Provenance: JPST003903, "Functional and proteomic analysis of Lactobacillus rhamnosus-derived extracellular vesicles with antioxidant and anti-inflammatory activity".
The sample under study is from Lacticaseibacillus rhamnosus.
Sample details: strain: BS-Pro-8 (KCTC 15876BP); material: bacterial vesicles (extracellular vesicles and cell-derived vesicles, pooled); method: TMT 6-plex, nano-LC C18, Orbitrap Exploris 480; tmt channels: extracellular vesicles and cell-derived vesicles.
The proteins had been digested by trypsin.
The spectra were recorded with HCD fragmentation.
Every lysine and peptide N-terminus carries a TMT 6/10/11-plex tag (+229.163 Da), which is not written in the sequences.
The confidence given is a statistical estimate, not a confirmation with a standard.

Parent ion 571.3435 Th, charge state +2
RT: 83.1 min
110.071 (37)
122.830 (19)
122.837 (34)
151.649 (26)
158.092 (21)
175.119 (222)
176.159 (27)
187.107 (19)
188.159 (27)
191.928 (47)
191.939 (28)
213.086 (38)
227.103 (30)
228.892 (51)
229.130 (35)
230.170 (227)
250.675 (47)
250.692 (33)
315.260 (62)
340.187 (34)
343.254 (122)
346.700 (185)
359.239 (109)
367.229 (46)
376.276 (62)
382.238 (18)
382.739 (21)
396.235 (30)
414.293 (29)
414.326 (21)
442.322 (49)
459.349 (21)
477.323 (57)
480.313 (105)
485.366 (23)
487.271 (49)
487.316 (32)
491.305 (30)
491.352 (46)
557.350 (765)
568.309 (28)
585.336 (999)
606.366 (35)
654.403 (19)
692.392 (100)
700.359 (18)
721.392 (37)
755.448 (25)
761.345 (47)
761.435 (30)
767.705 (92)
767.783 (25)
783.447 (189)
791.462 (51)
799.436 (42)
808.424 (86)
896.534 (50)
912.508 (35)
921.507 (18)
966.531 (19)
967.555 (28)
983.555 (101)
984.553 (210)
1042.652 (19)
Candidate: LVDPEIAR
Estimated confidence: secure, 99%
Mods: only the fixed ones; Elemental formula: C48[13C]4H89N12[15N]O15; Calculated monoisotopic mass: 1140.6706 Da; Matched intensity: 60%; Order taken from the database: none
Ions assigned:
m/z 175.119: y1 +R
m/z 359.239: y3 +IA
m/z 585.336: y5 +PE
m/z 700.359: y6 +D
m/z 799.436: y7 +V
m/z 343.254: b1 +L
m/z 442.322: b2 +V
m/z 557.350: b3 +D
m/z 654.403: b4 +P
m/z 783.447: b5 +E
m/z 896.534: b6 +I
m/z 967.555: b7 +A
m/z 158.092: y1-17
m/z 229.130: y2-17
m/z 568.309: y5-17
m/z 315.260: a1
m/z 414.326: a2
m/z 755.448: a5
m/z 213.086: int DP
m/z 227.103: int PE
m/z 340.187: int PEI
m/z 230.170: whole tag
Further peaks fit a co-eluting peptide: HLPDVISDETK [z=3] - y1 376.276, y2 477.323, b2 480.313, y3 606.366, b4 692.392, y4 721.392, b5 791.462, y5 808.424, y6 921.507